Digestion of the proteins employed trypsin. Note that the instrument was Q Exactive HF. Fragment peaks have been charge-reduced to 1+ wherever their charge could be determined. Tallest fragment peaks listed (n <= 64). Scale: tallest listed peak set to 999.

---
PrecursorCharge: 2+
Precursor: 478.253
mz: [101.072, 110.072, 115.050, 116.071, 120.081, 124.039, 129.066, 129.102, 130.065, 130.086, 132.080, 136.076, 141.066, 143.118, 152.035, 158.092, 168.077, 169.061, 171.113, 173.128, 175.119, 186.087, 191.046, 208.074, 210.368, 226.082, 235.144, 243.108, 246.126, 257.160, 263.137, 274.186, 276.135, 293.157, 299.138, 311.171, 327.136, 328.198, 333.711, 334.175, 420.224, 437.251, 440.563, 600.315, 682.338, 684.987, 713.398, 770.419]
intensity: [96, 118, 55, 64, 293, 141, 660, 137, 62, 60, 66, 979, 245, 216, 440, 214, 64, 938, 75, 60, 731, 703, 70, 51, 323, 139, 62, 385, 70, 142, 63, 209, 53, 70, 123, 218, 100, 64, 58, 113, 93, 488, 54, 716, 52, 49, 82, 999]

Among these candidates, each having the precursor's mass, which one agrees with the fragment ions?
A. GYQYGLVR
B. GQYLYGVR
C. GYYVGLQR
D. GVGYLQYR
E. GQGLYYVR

It's E: GQGLYYVR.

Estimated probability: 99%
Annotated peaks: 175.119 y1, 274.186 y2, 437.251 y3, 600.315 y4, 713.398 y5, 770.419 y6, 186.087 b2, 243.108 b3, 257.160 y2-NH3, 420.224 y3-NH3, 168.077 b2-H2O, 169.061 b2-NH3, 226.082 b3-NH3, 158.092 a2, 143.118 int GL-CO, 171.113 int GL, 235.144 int YV-CO, 263.137 int YV, 299.138 int YY-CO, 327.136 int YY, 334.175 int GLY, 101.072 imm. Q, 136.076 imm. Y